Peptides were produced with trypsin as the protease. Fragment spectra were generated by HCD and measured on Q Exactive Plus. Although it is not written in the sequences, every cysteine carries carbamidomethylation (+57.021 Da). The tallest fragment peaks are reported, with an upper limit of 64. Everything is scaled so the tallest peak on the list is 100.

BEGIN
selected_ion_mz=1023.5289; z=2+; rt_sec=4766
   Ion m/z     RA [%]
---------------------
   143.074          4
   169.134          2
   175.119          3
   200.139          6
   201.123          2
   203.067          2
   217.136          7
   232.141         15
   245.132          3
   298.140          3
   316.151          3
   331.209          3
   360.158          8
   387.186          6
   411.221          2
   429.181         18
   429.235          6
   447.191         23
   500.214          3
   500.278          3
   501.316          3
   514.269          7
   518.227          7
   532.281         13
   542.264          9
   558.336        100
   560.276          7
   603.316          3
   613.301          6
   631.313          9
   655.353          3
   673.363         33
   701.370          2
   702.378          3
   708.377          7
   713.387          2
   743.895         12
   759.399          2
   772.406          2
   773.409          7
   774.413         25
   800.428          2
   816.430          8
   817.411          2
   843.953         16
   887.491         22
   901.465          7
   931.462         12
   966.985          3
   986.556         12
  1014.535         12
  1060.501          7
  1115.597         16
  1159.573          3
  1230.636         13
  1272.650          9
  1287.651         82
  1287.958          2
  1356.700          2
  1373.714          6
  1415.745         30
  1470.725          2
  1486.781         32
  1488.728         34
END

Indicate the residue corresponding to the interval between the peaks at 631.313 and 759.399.
That is a gap of 128.086, so it matches lysine (K) (residue mass 128.095).

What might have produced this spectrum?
{"LMDSIAKGDEVLTN(deam)GGLVGR": "very high, 99%"}

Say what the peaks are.
  175.119 y1
  200.139 int(AK)
  201.123 int(SI)
  203.067 int(DS)
  217.136 a2
  232.141 y2
  245.132 b2
  298.140 int(DSI-H2O)
  316.151 int(DSI)
  331.209 y3
  360.158 b3
  387.186 int(DSIA)
  429.181 b4-H2O
  429.235 int(VLTN(deam))
  447.191 b4
  501.316 y5
  532.281 a5
  542.264 b5-H2O
  558.336 y6
  560.276 b5
  603.316 a6
  613.301 b6-H2O
  631.313 b6
  673.363 y7
  708.377 y14^2
  743.895 y15^2
  759.399 b7
  774.413 y8
  800.428 y16^2
  816.430 b8
  843.953 y17^2
  887.491 y9
  901.465 y18^2
  931.462 b9
  966.985 y19^2
  986.556 y10
  1014.535 parent-H2O^2
  1060.501 b10
  1115.597 y11
  1159.573 b11
  1230.636 y12
  1272.650 b12
  1287.651 y13
  1373.714 b13
  1415.745 y14
  1470.725 b14-H2O
  1486.781 y15
  1488.728 b14

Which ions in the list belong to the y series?
y1, y2, y3, y5, y6, y7, y8, y9, y10, y11, y12, y13, y14, y15, y16, y17, y18 and y19.

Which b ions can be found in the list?
b2, b3, b4, b5, b6, b7, b8, b9, b10, b11, b12, b13 and b14.

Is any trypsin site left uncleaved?
1, located after K7.

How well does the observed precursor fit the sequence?
By calculation the m/z is 1023.5304, which means an error of -1.5 ppm.